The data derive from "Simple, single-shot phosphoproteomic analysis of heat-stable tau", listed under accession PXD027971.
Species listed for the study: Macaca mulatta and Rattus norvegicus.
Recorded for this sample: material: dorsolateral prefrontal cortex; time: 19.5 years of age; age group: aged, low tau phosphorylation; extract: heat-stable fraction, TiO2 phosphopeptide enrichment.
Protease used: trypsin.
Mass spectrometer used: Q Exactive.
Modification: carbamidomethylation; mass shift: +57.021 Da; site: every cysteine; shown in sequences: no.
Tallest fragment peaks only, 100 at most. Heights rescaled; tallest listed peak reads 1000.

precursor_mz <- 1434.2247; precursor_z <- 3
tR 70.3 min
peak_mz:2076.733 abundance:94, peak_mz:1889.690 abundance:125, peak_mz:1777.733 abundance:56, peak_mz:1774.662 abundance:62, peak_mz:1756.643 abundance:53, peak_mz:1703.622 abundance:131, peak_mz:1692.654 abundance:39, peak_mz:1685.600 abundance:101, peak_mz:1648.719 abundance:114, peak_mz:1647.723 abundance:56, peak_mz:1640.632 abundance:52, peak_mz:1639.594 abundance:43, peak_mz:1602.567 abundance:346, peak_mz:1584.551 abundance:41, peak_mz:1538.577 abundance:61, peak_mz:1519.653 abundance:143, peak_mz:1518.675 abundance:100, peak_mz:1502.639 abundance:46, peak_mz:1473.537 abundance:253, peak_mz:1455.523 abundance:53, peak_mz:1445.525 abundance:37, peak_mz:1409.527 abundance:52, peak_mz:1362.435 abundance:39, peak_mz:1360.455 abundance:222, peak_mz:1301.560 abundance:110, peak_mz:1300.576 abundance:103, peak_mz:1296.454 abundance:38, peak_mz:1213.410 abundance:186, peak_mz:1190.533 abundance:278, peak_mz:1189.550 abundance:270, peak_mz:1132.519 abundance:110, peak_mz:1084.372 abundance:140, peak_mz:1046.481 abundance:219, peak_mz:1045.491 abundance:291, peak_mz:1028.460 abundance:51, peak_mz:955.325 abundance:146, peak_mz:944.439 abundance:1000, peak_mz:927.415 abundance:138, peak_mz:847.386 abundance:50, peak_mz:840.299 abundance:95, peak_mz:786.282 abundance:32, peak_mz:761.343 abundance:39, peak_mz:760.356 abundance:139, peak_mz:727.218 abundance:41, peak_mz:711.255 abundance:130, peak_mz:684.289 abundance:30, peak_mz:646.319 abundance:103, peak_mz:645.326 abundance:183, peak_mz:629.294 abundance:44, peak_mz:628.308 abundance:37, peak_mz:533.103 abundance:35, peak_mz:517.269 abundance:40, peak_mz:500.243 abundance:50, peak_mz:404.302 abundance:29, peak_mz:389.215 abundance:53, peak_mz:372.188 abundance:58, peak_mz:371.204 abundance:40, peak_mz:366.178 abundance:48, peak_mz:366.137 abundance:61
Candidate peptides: {"DLHDDDEDEEM(ox)LETADGESM(ox)NTEESNQGSTPSDQQQNK": 0.99}
Modifications: oxidation on M11 and oxidation on M20
Theoretical neutral mass: 4299.6572 Da
Precursor error: -1.1 ppm
Backbone bonds with an ion: 23 of 37
Protein: Protein phosphatase 1 regulatory inhibitor subunit 2 (PPP1R2, F6T1H7)
Location: 164-201
Neutral mass: 4299.652 Da
Interpreted peaks: 366.178 is b3 | 371.204 is y3-H2O | 372.188 is y3-NH3 | 389.215 is y3 | 500.243 is y4-NH3 | 517.269 is y4 | 628.308 is y5-NH3 | 645.326 is y5 | 684.289 is PSDQQQ internal | 711.255 is b6 | 760.356 is y6 | 840.299 is b7 | 847.386 is y7 | 927.415 is y8-NH3 | 944.439 is y8 | 955.325 is b8 | 1028.460 is y9-NH3 | 1045.491 is y9 | 1084.372 is b9 | 1132.519 is y10 | 1189.550 is y11 | 1213.410 is b10 | 1296.454 is b11-CH4SO | 1300.576 is y12-NH3 | 1360.455 is b11 | 1409.527 is b12-CH4SO | 1445.525 is a12 | 1455.523 is b12-H2O | 1473.537 is b12 | 1518.675 is y14 | 1538.577 is b13-CH4SO | 1584.551 is b13-H2O | 1602.567 is b13 | 1647.723 is y15 | 1685.600 is b14-H2O | 1703.622 is b14 | 1756.643 is b15-H2O | 1774.662 is b15 | 1889.690 is b16